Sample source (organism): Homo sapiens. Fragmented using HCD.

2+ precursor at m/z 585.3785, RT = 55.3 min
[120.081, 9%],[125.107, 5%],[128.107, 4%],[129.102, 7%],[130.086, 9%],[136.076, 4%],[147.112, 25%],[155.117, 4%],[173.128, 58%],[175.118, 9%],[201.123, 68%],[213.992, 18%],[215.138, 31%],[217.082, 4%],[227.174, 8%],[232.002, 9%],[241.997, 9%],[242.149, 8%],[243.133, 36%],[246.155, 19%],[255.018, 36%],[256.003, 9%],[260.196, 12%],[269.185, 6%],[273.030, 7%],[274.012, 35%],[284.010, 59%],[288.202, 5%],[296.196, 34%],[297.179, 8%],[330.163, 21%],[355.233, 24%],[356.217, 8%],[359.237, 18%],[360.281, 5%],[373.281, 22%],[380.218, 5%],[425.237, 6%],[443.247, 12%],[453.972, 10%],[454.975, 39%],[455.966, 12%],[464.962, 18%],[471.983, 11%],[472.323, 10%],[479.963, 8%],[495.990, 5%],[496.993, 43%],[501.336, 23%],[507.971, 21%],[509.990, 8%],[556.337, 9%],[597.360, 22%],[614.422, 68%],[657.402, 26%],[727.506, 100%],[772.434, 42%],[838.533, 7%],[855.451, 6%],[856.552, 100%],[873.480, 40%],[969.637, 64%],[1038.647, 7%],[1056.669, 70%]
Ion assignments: 147.112 is y1 +K, 260.196 is y2 +I, 373.281 is y3 +I, 501.336 is y4 +Q, 614.422 is y5 +L, 727.506 is y6 +I, 856.552 is y7 +E, 969.637 is y8 +L, 1056.669 is y9 +S, 201.123 is b2 +LS, 443.247 is b4 +LE, 556.337 is b5 +I, 129.102 is y1-H2O, 130.086 is y1-NH3, 838.533 is y7-H2O, 1038.647 is y9-H2O, 296.196 is b3-H2O, 425.237 is b4-H2O, 173.128 is a2, 215.138 is LE-CO internal, 227.174 is IL internal, 242.149 is LQ internal, 243.133 is LE internal, 330.163 is SLE internal, 355.233 is ILQ internal, 356.217 is LEI internal
Sequence: LSLEILQIIK
ID confidence: 0.99
Runners-up: none in contention
PTMs: none | Molecular formula: C55H100N12O15 | Theoretical neutral mass: 1168.7431 Da | Cleavages seen: 9 of 9 | Protein: Signal recognition particle subunit SRP68 (SRP68, Q9UHB9) | Organism: Homo sapiens | Neutral mass: 1168.742 Da | Order taken from the database: none